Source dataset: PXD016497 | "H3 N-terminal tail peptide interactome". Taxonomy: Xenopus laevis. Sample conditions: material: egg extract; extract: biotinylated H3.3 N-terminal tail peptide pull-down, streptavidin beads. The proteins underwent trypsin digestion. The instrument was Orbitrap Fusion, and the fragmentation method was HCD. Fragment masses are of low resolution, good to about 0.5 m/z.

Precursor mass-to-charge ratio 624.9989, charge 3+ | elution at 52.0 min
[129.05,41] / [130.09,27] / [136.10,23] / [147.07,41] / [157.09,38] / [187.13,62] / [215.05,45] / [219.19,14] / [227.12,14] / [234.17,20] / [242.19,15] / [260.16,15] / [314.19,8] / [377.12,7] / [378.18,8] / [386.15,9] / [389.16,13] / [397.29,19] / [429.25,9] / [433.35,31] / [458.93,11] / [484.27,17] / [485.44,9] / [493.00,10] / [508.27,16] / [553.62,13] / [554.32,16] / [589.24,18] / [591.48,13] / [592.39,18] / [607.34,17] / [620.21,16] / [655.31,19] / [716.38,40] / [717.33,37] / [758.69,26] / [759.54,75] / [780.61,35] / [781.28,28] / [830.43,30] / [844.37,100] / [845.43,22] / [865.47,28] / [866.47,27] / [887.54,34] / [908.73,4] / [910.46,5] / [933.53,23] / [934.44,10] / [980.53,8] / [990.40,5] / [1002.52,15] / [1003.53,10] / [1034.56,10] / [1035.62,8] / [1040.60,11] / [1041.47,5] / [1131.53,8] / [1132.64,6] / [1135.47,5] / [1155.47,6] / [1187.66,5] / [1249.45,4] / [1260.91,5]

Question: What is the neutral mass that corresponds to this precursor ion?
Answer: By the relation M = (m/z − 1.00728) × 3, M is 1871.975 Da.

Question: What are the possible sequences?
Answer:
1) VDVNGEKEHPLFTFLK, almost certain

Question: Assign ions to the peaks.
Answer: [(147.07, "y1"), (260.16, "y2"), (508.27, "y4"), (655.31, "y5"), (865.47, "y7"), (433.35, "y7^2+"), (1002.52, "y8"), (1131.53, "y9"), (378.18, "y9^3+"), (780.61, "y13^2+"), (830.43, "y14^2+"), (887.54, "y15^2+"), (215.05, "b2"), (314.19, "b3"), (129.05, "y1-H2O"), (242.19, "y2-H2O"), (389.16, "y3-H2O"), (990.40, "b9-H2O"), (187.13, "a2"), (553.62, "b10^2+ or y14^3+"), (1003.53, "y8 isotope"), (1132.64, "y9 isotope")]